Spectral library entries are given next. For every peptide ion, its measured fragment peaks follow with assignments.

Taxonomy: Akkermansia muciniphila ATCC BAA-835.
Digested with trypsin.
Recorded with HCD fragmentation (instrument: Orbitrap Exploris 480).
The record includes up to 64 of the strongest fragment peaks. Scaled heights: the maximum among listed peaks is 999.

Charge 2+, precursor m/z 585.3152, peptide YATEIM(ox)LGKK
[104.053, 67](immonium M) [110.071, 557] [120.081, 83] [129.102, 632](y_1-H2O) [130.086, 121](y_1-NH3) [136.076, 825](immonium Y) [145.097, 82] [147.113, 259](y_1) [169.134, 67] [173.092, 116]
[175.119, 266] [201.123, 66] [207.113, 619](a_2) [211.145, 93] [235.108, 420](b_2) [268.165, 136] [275.208, 67](y_2) [326.170, 285] [336.156, 72](b_3) [357.250, 999]
[361.200, 120] [375.739, 154] [389.736, 224] [411.260, 124] [425.258, 201] [445.312, 79](y_4) [459.259, 124](y_8-H2O²⁺) [468.266, 305](y_8²⁺) [470.335, 175] [494.775, 131](y_9-H2O²⁺)
[498.798, 88] [503.784, 119](y_9²⁺) [504.300, 136] [515.613, 128] [520.291, 343] [544.312, 82] [549.239, 67] [553.314, 114](precursor-CH4SO²⁺) [557.366, 258] [568.340, 125]
[570.813, 123] [576.310, 174](precursor-H2O²⁺) [579.311, 109] [579.952, 75] [592.348, 108](y_5) [606.285, 159] [641.432, 137](y_6-CH4SO) [676.339, 74] [705.436, 231](y_6) [711.360, 82]
[719.370, 157] [769.419, 88] [770.414, 113] [775.940, 82] [833.446, 74] [834.477, 243](y_7) [871.529, 335](y_8-CH4SO) [883.507, 146] [905.454, 157] [935.524, 624](y_8)
[942.561, 118](y_9-CH4SO) [976.487, 119] [996.596, 126] [1006.558, 181](y_9)
How sure: high, 99%

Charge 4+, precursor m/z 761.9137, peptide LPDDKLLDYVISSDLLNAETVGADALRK
[102.055, 74](immonium E) [120.080, 125] [129.102, 238](y_1-H2O) [136.076, 370](immonium Y) [173.129, 100](int. IS-CO) [183.149, 71](a_2) [185.129, 69](int. AL) [201.124, 115](int. IS) [215.140, 60] [243.134, 58]
[290.099, 98](int. SSD) [403.181, 154](int. ISSD) [466.744, 83] [480.737, 74] [487.337, 94](y_4) [516.269, 223] [523.280, 175] [530.272, 85] [537.278, 227](b_9²⁺) [563.813, 60]
[565.813, 74](y_11²⁺) [569.292, 59](b_5) [572.816, 316] [586.810, 189](b_10²⁺) [602.350, 118] [614.314, 63](y_12-NH3²⁺) [622.833, 192](y_12²⁺) [629.355, 80] [630.326, 63] [673.393, 78](y_6)
[679.376, 287](y_13²⁺) [682.379, 104](b_6) [730.423, 436](y_7) [735.917, 169](y_14²⁺) [787.908, 79](b_14²⁺) [788.404, 116](b_14²⁺ 13C) [793.432, 148](y_15²⁺) [795.469, 74](b_7) [797.413, 76] [828.439, 71](y_16-NH3²⁺)
[829.488, 199](y_8) [836.951, 426](y_16²⁺) [859.470, 62] [871.474, 57](y_17-H2O²⁺) [871.960, 87](y_17-NH3²⁺) [880.465, 999](y_17²⁺) [887.475, 57] [892.476, 85](b_8-H2O) [910.480, 149](b_8) [927.986, 94](y_18-H2O²⁺)
[928.505, 139](y_18-NH3²⁺) [930.538, 251](y_9) [937.006, 641](y_18²⁺) [960.468, 152] [978.518, 113] [986.537, 90](y_19²⁺) [990.525, 72] [1038.064, 90] [1059.561, 300](y_10) [1073.557, 338](b_9)
[1126.072, 59] [1130.619, 228](y_11) [1172.614, 421](b_10) [1244.665, 309](y_12)
How sure: high, 99%

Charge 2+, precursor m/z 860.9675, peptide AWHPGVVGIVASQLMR
[101.071, 43](immonium Q) [104.053, 42](immonium M) [110.071, 552](immonium H) [120.080, 97] [129.102, 392] [136.076, 67] [141.102, 202] [169.097, 218] [175.119, 110](y_1) [235.118, 91](int. HP)
[240.135, 42] [248.114, 97] [266.125, 54] [377.172, 146](b_3-H2O) [395.182, 830](b_3) [415.165, 63] [530.186, 56] [601.342, 54] [648.325, 53](b_6) [663.882, 102](y_13²⁺)
[705.376, 56](y_6) [718.411, 102] [718.740, 58] [723.406, 160](y_14-H2O²⁺) [723.906, 182](y_14-H2O²⁺ 13C) [730.385, 103] [732.411, 190](y_14²⁺) [732.912, 200](y_14²⁺ 13C) [747.383, 72] [800.399, 44]
[804.438, 74](y_7) [858.480, 107] [881.467, 57] [917.514, 48] [936.022, 51] [971.559, 105] [974.545, 192](y_9) [1009.559, 57] [1028.572, 59] [1042.595, 80]
[1048.239, 54] [1048.564, 79] [1068.115, 50] [1068.593, 60] [1073.613, 137](y_10) [1076.633, 217] [1077.109, 532] [1078.092, 144] [1091.587, 99] [1091.923, 88]
[1092.248, 69] [1115.268, 54] [1115.596, 88] [1115.935, 59] [1120.536, 48] [1133.154, 63] [1133.651, 137] [1134.638, 61] [1143.645, 139] [1183.182, 71]
[1229.692, 116](y_12) [1271.771, 42] [1272.733, 44] [1326.756, 999](y_13)
How sure: high, 99%

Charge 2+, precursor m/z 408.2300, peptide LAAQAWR
[101.071, 25](immonium Q) [115.086, 24](int. AA-CO) [120.080, 12] [143.082, 21](int. AA) [157.133, 382](a_2) [157.150, 12] [158.092, 19](y_1-NH3) [159.092, 15](immonium W) [173.129, 15] [175.119, 102](y_1)
[183.076, 18] [185.128, 325](b_2) [200.103, 56](int. AQ) [200.637, 10] [256.166, 22](b_3) [258.123, 16](int. AW) [271.140, 44](int. AAQ) [271.645, 36] [272.172, 52] [280.650, 18](y_4²⁺)
[299.140, 18] [307.654, 14](y_5-NH3²⁺) [316.168, 14](y_5²⁺) [320.171, 13] [342.176, 16](int. AAQA) [344.170, 53](y_2-NH3) [361.198, 67](y_2) [400.269, 10] [415.207, 31](y_3-NH3) [432.235, 298](y_3)
[439.245, 25] [453.751, 12] [467.240, 63] [510.765, 11] [511.265, 28] [529.271, 11] [542.282, 22](y_4-H2O) [543.267, 80](y_4-NH3) [544.263, 14] [552.329, 15]
[560.294, 268](y_4) [560.405, 13] [580.321, 13] [596.291, 14] [614.304, 34](y_5-NH3) [631.330, 999](y_5) [643.315, 11] [685.345, 24](y_6-NH3) [694.364, 12] [702.367, 659](y_6)
How sure: high, 99%

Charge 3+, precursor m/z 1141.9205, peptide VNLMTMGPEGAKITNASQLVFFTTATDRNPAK
[126.903, 195] [126.922, 126] [126.959, 217] [129.102, 290](y_1-H2O) [147.113, 176](y_1) [185.164, 170] [214.118, 700](b_2) [261.157, 167] [315.203, 220](y_3) [327.203, 893](b_3)
[424.219, 233] [442.214, 146] [458.242, 189](b_4) [541.282, 281](b_5-H2O) [559.297, 230](b_5) [585.347, 506](y_5) [611.311, 137](y_11²⁺) [684.849, 265](y_12²⁺) [690.332, 201](b_6) [700.372, 123](y_6)
[734.383, 196](y_13²⁺) [747.358, 150](b_7) [801.424, 222](y_7) [815.410, 134] [867.439, 133] [872.453, 337](y_8) [898.474, 147](y_16²⁺) [912.145, 156] [913.457, 177](b_18-H2O²⁺) [913.952, 223](b_18-NH3²⁺)
[915.522, 219] [922.460, 229](b_18²⁺) [956.170, 131] [956.489, 205](y_9-NH3) [973.505, 453](y_9) [978.997, 384](b_19²⁺) [989.510, 144] [989.831, 250] [1007.031, 146] [1028.533, 171](b_20²⁺)
[1033.549, 205] [1033.845, 242] [1041.540, 143](y_19²⁺) [1070.885, 130](y_30³⁺) [1074.555, 647](y_10) [1098.571, 200] [1133.079, 193] [1133.572, 303] [1135.914, 156](precursor-H2O³⁺) [1136.247, 580](precursor-NH3³⁺)
[1162.117, 196](y_21²⁺) [1221.618, 648](y_11) [1226.140, 192](b_23²⁺) [1226.664, 304] [1267.657, 141](b_24-H2O²⁺) [1339.210, 548](y_25²⁺) [1359.702, 218] [1367.720, 999](y_26²⁺) [1369.660, 573] [1433.238, 426](y_27²⁺)
[1467.766, 374](y_13) [1483.759, 472](y_28²⁺) [1549.278, 157](y_29²⁺) [1555.779, 215]
How sure: high, 99%